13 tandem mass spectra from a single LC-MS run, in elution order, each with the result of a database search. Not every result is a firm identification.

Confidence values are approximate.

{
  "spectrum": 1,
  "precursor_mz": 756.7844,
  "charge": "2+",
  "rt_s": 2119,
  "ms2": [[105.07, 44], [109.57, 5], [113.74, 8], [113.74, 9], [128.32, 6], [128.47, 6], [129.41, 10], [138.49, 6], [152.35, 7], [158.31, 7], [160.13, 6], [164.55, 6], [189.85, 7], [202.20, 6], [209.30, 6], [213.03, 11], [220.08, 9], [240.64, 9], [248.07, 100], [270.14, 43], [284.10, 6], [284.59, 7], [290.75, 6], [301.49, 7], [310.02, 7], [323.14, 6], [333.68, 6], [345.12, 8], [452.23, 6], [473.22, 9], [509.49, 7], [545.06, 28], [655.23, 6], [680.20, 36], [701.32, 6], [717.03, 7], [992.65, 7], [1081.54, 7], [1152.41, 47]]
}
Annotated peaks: none made
Rank 1: not identified

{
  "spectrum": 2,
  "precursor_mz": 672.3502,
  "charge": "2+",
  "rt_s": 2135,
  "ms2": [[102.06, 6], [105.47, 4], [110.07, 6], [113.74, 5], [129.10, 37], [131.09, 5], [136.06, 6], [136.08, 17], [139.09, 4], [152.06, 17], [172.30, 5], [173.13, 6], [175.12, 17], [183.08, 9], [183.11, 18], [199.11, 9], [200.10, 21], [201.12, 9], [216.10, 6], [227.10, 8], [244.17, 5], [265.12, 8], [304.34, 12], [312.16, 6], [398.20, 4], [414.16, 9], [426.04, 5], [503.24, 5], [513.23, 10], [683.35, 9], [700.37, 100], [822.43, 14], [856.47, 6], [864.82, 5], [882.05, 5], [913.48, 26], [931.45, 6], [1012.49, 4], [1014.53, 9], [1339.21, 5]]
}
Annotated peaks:
mz,ion
175.12,y1 +R
700.37,y6
856.47,y8 +GV
913.48,y9 +G
1014.53,y10 +T
201.12,b2 +IS
683.35,y6-NH3
183.11,b2-H2O
312.16,b3-H2O
822.43,b9-H2O
173.13,a2
216.10,internal QS
102.06,immonium E
Rank 1: ISETGGVPVNQSR
Estimated probability: 0.98
Mods: none
Formula: C55H94N18O21
Error: +1.3 ppm
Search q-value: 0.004

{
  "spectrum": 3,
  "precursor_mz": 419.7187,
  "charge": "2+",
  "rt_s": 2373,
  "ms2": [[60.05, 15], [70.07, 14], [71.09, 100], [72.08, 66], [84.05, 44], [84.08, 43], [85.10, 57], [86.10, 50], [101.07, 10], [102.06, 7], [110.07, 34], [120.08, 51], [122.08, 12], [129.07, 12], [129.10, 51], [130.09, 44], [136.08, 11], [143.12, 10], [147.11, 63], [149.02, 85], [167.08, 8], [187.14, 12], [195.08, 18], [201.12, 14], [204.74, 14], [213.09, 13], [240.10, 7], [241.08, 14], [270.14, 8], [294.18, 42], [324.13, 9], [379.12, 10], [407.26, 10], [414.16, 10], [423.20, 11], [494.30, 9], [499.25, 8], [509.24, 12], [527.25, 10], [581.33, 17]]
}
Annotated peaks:
mz,ion
147.11,y1 +K
294.18,y2 +F
407.26,y3 +L
494.30,y4 +S
581.33,y5 +S
129.10,y1-H2O
130.09,y1-NH3
240.10,b2-H2O
241.08,b2-NH3
414.16,b4-H2O
527.25,b5-H2O
101.07,a1
60.05,immonium S
84.05,immonium E-H2O
84.08,immonium K-NH3
86.10,immonium L/I
102.06,immonium E
120.08,immonium F
Rank 1: QESSLFK
Estimated probability: 0.95
Mods: none
Formula: C37H59N9O13
Error: -0.5 ppm
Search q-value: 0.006

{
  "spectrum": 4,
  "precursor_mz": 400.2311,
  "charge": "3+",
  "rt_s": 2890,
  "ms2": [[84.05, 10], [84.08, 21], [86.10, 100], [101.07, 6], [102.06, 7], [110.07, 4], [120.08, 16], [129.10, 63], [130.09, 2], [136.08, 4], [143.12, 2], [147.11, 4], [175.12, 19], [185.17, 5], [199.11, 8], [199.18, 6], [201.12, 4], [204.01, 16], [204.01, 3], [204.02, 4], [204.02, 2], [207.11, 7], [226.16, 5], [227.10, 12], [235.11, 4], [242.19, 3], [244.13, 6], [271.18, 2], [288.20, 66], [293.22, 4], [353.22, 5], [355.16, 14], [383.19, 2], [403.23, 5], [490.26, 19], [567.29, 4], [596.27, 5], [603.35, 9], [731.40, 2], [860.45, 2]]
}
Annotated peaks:
mz,ion
175.12,y1 +R
288.20,y2 +L
403.23,y3 +D
490.26,y4 +S
603.35,y5 +L
731.40,y6 +Q
860.45,y7 +E
242.19,b2 +LK
271.18,y2-NH3
199.11,internal PE-CO
201.12,internal LS
226.16,internal KP
227.10,internal PE
355.16,internal PEQ
84.05,immonium E-H2O
84.08,immonium K-NH3
86.10,immonium L/I
101.07,immonium Q
102.06,immonium E
Rank 1: LKPEQLSDLR
Estimated probability: 0.99
Mods: none
Formula: C52H91N15O17
Error: -0.2 ppm
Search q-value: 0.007

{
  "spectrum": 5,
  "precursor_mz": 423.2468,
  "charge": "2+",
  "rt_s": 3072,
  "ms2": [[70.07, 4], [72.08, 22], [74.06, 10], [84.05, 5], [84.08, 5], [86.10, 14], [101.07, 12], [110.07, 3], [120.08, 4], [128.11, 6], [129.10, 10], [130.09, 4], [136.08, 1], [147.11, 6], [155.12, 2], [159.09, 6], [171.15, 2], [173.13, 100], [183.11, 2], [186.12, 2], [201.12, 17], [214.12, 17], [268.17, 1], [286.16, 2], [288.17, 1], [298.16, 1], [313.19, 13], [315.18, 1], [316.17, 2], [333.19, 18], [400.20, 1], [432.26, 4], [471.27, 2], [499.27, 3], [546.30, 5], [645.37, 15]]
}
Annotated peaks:
mz,ion
147.11,y1 +K
333.19,y2 +W
432.26,y3 +V
546.30,y4 +N
645.37,y5 +V
201.12,b2 +TV
129.10,y1-H2O
130.09,y1-NH3
315.18,y2-H2O
316.17,y2-NH3
183.11,b2-H2O
74.06,a1
173.13,a2
186.12,internal VN-CO
214.12,internal VN
286.16,internal VW
313.19,internal VVN
400.20,internal NVW
499.27,internal VNVW
72.08,immonium V
84.08,immonium K-NH3
159.09,immonium W
Rank 1: TVVNVWK
Estimated probability: 0.95
Mods: none
Formula: C40H64N10O10
Error: -1.9 ppm
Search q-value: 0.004

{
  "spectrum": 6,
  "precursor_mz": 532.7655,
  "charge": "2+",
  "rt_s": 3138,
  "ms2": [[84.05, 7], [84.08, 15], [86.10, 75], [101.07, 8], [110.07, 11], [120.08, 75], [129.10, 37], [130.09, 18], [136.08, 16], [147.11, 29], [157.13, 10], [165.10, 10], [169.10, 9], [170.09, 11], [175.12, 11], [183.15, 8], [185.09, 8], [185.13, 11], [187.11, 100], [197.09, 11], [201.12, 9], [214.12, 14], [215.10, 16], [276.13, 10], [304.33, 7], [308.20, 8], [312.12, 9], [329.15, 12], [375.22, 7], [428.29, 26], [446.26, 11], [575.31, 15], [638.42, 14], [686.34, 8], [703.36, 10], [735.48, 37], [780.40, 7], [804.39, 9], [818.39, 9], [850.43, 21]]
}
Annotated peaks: none made
Rank 1: none found

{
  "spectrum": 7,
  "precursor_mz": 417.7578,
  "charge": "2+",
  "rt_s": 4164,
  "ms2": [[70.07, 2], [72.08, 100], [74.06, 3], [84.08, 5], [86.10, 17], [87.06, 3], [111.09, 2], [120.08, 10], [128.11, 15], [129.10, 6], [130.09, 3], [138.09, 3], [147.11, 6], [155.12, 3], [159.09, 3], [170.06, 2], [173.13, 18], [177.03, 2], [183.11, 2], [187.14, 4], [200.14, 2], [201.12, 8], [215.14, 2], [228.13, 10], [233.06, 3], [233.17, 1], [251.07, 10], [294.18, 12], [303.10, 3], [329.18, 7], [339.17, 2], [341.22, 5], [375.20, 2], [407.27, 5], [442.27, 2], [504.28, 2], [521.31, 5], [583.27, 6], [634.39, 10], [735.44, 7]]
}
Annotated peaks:
mz,ion
147.11,y1 +K
294.18,y2 +F
407.27,y3 +L
521.31,y4 +N
634.39,y5 +L
735.44,y6 +T
201.12,b2 +VT
129.10,y1-H2O
130.09,y1-NH3
504.28,y4-NH3
183.11,b2-H2O
173.13,a2
187.14,internal TL-CO
200.14,internal LN-CO
215.14,internal TL
228.13,internal LN
329.18,internal TLN
341.22,internal LNL
375.20,internal NLF
442.27,internal TLNL
72.08,immonium V
74.06,immonium T
84.08,immonium K-NH3
86.10,immonium L/I
87.06,immonium N
120.08,immonium F
Rank 1: VTLNLFK
Estimated probability: 0.95
Mods: none
Formula: C40H67N9O10
Error: -0.1 ppm
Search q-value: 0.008

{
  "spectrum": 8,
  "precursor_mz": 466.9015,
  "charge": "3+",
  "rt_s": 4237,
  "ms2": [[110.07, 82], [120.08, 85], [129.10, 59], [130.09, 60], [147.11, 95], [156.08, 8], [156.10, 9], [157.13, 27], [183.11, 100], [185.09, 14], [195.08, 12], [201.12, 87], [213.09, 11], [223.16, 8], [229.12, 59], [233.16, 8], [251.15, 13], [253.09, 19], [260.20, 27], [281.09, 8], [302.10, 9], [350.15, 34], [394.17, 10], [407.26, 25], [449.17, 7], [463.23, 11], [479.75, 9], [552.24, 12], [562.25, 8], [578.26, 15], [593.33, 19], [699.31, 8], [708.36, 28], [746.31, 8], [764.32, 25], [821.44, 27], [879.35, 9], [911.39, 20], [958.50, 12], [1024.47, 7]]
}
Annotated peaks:
mz,ion
147.11,y1 +K
260.20,y2 +L
821.44,y7
578.26,b5
911.39,b8 +M[Oxidation]VS
1024.47,b9 +L
129.10,y1-H2O
130.09,y1-NH3
Rank 1: KNGDYM[Oxidation]VSLDLK
Estimated probability: 0.65

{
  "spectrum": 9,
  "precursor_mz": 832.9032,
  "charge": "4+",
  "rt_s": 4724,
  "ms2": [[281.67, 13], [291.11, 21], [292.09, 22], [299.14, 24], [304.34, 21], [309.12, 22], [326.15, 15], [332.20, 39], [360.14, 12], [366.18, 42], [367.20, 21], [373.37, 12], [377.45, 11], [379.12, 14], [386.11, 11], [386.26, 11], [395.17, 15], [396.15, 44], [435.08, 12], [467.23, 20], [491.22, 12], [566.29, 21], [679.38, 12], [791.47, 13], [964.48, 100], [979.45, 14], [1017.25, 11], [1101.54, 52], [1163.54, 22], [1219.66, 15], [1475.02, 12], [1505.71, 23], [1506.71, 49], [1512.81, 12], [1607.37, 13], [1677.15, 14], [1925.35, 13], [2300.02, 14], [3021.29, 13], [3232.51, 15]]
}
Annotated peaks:
mz,ion
467.23,y3 +YER
566.29,y4 +V
679.38,y5 +L
964.48,y8 +GNN
1101.54,y9 +H
1505.71,y13
326.15,b3 +NPN
309.12,b3-NH3
395.17,b4-H2O
396.15,b4-NH3
299.14,internal PNS
332.20,internal LFA
366.18,internal FAF
Rank 1: NPNSLFAFLPNHNQQTPSGYHGNNLVYER
Estimated probability: 0.90
Mods: none
Formula: C148H214N44O45
Error: +0.8 ppm
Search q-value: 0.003

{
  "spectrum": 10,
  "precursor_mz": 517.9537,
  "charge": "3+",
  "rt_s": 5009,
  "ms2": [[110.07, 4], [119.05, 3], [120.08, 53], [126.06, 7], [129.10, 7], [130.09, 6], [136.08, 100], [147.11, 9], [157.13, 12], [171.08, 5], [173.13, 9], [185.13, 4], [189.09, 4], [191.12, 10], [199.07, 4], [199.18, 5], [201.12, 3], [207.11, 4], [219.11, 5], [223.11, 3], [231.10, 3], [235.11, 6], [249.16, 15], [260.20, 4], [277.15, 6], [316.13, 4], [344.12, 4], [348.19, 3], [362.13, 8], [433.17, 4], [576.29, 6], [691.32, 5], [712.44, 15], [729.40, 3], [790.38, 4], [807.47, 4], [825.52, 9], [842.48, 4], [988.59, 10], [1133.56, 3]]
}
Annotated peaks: none made
Rank 1: none found

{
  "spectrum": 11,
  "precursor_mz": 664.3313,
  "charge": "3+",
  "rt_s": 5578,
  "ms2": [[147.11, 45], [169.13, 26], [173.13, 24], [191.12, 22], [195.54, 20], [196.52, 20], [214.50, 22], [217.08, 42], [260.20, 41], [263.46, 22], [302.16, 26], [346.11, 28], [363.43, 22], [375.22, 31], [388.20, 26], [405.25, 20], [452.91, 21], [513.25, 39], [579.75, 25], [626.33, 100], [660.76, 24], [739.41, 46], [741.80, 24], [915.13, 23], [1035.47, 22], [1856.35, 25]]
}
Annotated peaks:
mz,ion
147.11,y1 +K
260.20,y2 +L
375.22,y3 +D
513.25,b4
626.33,b5 +I
739.41,b6 +L
Rank 1: HFDLILAFDDSNVEDLK
Estimated probability: 0.90
Mods: none
Formula: C90H135N21O30
Error: +1.9 ppm
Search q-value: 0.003

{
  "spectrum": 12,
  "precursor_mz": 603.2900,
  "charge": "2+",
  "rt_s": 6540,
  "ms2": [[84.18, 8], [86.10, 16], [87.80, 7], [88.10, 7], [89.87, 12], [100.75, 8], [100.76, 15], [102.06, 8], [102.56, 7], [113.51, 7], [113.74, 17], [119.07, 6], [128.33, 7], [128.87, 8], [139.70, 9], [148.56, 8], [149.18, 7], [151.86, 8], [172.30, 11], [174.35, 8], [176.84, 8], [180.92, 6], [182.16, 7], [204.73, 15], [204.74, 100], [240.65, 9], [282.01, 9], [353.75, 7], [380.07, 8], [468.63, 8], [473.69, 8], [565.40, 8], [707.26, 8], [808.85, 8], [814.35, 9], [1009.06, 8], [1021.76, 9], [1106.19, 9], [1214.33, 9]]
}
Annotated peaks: none made
Rank 1: no reliable match

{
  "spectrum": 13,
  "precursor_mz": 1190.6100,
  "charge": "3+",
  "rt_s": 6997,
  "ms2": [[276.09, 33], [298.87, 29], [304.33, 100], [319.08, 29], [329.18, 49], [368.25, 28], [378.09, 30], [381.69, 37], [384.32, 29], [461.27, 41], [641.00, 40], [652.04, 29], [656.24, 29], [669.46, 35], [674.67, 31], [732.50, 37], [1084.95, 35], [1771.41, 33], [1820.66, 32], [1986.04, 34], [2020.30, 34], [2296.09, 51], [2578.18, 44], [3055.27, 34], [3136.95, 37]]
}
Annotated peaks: none made
Rank 1: no reliable match

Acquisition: Digestion enzyme: trypsin. MS used: Q Exactive.